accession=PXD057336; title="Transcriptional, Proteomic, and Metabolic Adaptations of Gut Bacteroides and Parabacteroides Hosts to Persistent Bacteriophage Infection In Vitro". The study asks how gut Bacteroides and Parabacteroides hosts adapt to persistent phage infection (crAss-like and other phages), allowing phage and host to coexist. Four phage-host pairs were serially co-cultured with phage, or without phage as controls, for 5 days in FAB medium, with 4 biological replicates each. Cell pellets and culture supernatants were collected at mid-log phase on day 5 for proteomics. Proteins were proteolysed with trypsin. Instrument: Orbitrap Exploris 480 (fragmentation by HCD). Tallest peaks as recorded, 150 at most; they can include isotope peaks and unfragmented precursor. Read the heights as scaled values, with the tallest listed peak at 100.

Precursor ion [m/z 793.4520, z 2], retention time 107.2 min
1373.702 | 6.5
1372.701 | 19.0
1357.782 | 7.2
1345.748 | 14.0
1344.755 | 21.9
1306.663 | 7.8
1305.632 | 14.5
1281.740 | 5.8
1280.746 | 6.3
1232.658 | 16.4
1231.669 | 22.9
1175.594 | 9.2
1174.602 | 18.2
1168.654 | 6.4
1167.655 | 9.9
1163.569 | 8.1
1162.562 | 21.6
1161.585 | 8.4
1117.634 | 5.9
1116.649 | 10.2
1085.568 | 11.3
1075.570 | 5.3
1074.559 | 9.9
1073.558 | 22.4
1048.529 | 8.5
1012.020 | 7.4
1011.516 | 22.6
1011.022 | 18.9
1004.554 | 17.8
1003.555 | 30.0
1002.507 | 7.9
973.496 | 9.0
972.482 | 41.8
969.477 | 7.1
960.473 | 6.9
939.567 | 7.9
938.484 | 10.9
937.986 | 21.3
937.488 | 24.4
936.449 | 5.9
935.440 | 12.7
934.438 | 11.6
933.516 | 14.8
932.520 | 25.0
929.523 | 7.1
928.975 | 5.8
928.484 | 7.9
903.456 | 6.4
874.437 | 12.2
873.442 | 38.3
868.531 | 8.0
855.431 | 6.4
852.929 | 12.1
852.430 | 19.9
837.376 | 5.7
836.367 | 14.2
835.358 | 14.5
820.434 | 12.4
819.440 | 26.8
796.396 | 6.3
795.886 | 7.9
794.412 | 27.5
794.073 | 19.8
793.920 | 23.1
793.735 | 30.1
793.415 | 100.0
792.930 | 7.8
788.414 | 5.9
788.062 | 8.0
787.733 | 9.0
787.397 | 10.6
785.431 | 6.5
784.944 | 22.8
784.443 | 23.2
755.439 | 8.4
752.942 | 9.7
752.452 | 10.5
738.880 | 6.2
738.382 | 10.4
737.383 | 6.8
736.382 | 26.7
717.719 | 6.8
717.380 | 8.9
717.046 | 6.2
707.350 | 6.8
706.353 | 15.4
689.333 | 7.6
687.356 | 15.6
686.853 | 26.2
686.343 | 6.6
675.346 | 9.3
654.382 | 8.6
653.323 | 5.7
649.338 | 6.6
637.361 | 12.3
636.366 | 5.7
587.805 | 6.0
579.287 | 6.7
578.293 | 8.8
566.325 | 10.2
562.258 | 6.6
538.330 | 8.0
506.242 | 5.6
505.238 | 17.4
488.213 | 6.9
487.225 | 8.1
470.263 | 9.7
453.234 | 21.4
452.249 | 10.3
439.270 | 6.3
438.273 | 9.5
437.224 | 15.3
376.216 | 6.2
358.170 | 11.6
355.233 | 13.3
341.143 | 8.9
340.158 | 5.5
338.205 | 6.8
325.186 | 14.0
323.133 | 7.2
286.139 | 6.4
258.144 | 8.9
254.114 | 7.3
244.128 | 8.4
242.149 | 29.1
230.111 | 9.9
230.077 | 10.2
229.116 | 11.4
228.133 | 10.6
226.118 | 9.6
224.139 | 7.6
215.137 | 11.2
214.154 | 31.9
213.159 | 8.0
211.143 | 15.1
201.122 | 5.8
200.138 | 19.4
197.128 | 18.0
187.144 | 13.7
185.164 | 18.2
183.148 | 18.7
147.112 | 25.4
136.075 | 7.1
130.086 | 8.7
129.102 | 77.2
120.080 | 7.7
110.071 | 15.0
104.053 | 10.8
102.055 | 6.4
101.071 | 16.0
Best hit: QLIDLALLQNGM(+15.99)LK 0.99
Modifications: oxidation on M12
Precursor error: -0.9 ppm
Bond coverage: 9 of 13
Precursor neutral mass: 1584.889 Da
Order not shown by the fragments: Q1-L2, N10-L13
What each peak is: y1 = 147.112, y5 = 578.293, y6 = 706.353, y7 = 819.440, y8 = 932.520, y9 = 1003.555, y10 = 1116.649, y11 = 1231.669, y12 = 1344.755, b2 = 242.149, b3 = 355.233, b4 = 470.263, b6 = 654.382, y1-H2O = 129.102, y1-NH3 = 130.086, y6-NH3 = 689.333, y7-CH4SO = 755.439, y12-CH4SO = 1280.746, b2-H2O = 224.139, b3-NH3 = 338.205, b4-H2O = 452.249, b4-NH3 = 453.234, b5-NH3 = 566.325, b6-H2O = 636.366, b6-NH3 = 637.361, a1 = 101.071, a2 = 214.154, parent-H2O++ = 784.443, immonium M = 104.053, y6 iso1 = 707.350, parent-H2O++ iso1 = 784.944, y8 iso1 = 933.516, y9 iso1 = 1004.554, y12-CH4SO iso1 = 1281.740, y12 iso1 = 1345.748